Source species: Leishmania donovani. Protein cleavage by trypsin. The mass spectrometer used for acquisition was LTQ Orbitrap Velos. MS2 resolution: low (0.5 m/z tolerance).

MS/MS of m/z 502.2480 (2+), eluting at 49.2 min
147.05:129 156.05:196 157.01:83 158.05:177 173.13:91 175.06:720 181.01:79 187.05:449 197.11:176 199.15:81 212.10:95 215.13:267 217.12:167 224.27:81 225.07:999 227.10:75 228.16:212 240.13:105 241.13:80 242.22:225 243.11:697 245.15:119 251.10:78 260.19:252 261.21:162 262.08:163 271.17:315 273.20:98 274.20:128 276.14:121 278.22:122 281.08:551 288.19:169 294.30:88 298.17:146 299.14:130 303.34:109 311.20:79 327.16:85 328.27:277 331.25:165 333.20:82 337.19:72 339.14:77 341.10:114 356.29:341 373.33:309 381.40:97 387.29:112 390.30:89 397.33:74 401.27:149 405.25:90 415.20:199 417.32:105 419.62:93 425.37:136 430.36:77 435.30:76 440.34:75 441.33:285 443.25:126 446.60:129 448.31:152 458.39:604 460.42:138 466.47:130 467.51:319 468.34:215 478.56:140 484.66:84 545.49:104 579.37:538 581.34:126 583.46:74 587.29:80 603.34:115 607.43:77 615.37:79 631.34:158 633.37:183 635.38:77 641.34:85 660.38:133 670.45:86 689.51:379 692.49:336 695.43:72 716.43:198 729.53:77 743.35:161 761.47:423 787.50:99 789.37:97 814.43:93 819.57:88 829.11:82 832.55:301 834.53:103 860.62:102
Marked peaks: {"288.19": "y2", "448.31": "y3", "579.37": "y4", "692.49": "y5", "425.37": "b4", "716.43": "b6", "430.36": "y3-H2O", "294.30": "b3-H2O", "147.05": "a2", "397.33": "a4", "175.06": "b2 or y1"}
Rank 1: SSHLMC[+57.0215]LR
How sure: near certain
Lower-ranked matches: none in contention
Monoisotopic mass: 1002.4739 Da | Error: +7.5 ppm | Backbone bonds with an ion: 4 of 7 | Protein: fumarate hydratase (CGC20_11625, A0A3S7WY69) | Position in protein: 73-80 | Protein's organism: Leishmania donovani | Residues the ladder does not order: S1-H3, L7-R8